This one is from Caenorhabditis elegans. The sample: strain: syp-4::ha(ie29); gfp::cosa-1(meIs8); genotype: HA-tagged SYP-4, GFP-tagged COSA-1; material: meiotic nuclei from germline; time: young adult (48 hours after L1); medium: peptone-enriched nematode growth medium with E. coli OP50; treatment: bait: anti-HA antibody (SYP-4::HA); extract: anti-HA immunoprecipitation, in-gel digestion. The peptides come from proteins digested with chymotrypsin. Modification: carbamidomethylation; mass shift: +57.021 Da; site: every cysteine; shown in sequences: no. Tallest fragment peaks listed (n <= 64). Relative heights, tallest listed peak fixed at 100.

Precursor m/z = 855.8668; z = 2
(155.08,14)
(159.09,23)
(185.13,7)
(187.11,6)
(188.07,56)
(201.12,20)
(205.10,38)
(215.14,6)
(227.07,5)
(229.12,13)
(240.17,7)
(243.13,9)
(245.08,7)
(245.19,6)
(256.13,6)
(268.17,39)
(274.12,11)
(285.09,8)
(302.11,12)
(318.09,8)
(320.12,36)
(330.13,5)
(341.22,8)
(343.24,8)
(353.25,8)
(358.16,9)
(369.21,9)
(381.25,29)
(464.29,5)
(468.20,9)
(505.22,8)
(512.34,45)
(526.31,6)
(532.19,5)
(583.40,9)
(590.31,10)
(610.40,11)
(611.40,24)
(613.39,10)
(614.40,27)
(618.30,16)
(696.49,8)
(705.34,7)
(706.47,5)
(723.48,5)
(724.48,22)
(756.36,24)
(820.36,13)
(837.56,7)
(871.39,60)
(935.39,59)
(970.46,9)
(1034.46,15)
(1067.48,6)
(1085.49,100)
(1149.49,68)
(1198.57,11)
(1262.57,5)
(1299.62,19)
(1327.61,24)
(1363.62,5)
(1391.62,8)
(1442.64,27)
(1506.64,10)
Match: SRM(+15.99)NLSDDVDLEDW (prob. 0.99)
PTMs: oxidation on M3
Theoretical neutral mass: 1709.7203 Da
Intensity explained: 56%
Source protein: Probable 26S proteasome regulatory subunit 6B (rpt-3, P46502)
Protein positions: 346-359
Order not shown by the fragments: S1-N4
Labelled peaks:
* 1085.49 = b10-CH4SO
* 1149.49 = b10
* 871.39 = b8-CH4SO
* 935.39 = b8
* 205.10 = y1
* 320.12 = y2
* 1442.64 = b13-CH4SO
* 756.36 = b7-CH4SO
* 1327.61 = b12-CH4SO
* 159.09 = imm. W
* 618.30 = b5
* 1034.46 = b9
* 820.36 = b7
* 302.11 = y2-H2O
* 1198.57 = b11-CH4SO
* 590.31 = a5
* 1506.64 = b13
* 358.16 = int. DLE
* 468.20 = b8 2+
* 970.46 = b9-CH4SO
* 505.22 = b4
* 318.09 = int. SDD
* 1391.62 = b12
* 705.34 = b6
* 1262.57 = b11
* 330.13 = int. DDV
* 1363.62 = a12